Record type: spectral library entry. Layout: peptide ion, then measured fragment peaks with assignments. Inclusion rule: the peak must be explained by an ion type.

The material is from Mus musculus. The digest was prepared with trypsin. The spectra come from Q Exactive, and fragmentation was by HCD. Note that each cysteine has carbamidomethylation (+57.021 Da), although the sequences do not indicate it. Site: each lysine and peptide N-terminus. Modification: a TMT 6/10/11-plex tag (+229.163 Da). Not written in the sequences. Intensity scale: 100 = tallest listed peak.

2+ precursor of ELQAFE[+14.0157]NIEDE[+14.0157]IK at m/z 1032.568
102.055 5 Imm-E
120.081 9 Imm-F
230.170 100 cleaved tag
331.218 27 a1+
359.213 60 b1+
376.276 66 y1+
444.302 12 a2+
472.297 30 b2+
489.360 13 y2+
572.361 12 a3+
600.355 54 b3+
632.418 32 y3+
643.399 7 a4+
671.392 37 b4+
747.445 9 y4+
790.466 8 a5+
818.461 18 b5+
876.487 9 y5+
961.520 9 b6+
989.564 6 y6+
1075.562 9 b7+
1103.615 5 y7+
1432.714 5 b10+
1433.706 5 b10+ M+1
Reliability: 0.90

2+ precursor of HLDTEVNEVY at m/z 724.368
102.055 21 Imm-E
136.076 16 Imm-Y
182.081 25 y1+
214.119 16 VN internal
216.098 10 NE-CO internal
226.082 46 NE-H2O internal
230.170 42 cleaved tag
244.093 39 NE internal
281.150 9 y2+
325.151 14 EVN-H2O internal
339.234 9 a1+
343.161 17 EVN internal
367.229 47 b1+
404.214 46 b5-H2O++
413.219 82 b5++
462.753 19 b6++
480.313 28 b2+
519.775 10 b7++
584.297 11 b8++
595.340 73 b3+
678.377 12 b4-H2O+
696.388 22 b4+
797.435 14 a5+
807.419 12 b5-H2O+
825.431 100 b5+
896.503 9 a6+
924.499 32 b6+
1038.538 10 b7+
Reliability: 0.99